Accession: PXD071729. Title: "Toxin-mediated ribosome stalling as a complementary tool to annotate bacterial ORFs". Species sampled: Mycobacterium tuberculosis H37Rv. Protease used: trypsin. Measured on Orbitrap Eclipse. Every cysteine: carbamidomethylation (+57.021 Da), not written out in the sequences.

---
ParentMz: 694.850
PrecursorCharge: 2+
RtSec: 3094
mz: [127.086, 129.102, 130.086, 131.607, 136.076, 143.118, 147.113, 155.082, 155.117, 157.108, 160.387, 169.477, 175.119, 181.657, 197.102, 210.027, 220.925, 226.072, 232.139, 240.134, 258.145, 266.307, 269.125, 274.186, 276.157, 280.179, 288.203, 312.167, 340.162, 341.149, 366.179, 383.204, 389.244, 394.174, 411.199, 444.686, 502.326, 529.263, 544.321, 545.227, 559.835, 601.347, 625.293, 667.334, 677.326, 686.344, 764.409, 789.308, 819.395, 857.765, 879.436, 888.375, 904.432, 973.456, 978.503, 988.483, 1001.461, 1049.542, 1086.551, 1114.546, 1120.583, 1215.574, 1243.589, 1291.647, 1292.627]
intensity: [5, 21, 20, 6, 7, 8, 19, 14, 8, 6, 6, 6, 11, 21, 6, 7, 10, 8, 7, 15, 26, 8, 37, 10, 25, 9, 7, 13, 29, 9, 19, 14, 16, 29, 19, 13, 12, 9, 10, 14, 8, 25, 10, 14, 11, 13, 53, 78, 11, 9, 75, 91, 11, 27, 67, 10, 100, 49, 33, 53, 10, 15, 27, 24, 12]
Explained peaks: 175.119 -> y(1) | 288.203 -> y(2) | 544.321 -> y(5) | 601.347 -> y(6) | 764.409 -> y(7) | 879.436 -> y(8) | 978.503 -> y(9) | 1049.542 -> y(10) | 1120.583 -> y(11) | 1291.647 -> y(13) | 155.082 -> b(2) | 269.125 -> b(3) | 340.162 -> b(4) | 411.199 -> b(5) | 625.293 -> b(7) | 157.108 -> y(1)-H2O | 394.174 -> b(5)-NH3 | 127.086 -> a(2) | 312.167 -> a(4) | 383.204 -> a(5) | 686.344 -> precursor-NH3²⁺ | 136.076 -> immonium Y
Candidate: PGNAAVDYGGAQIR
Match probability: 99%
Elemental formula: C59H93N19O20
Theoretical neutral mass: 1387.6844 Da
Bonds covered: 11 of 13
Source protein: Osmosensory protein A (OprA, O33361)
Residues: 18-31
Organism: Mycobacterium tuberculosis
Precursor neutral mass: 1387.685 Da
Residues the ladder does not order: G10-Q12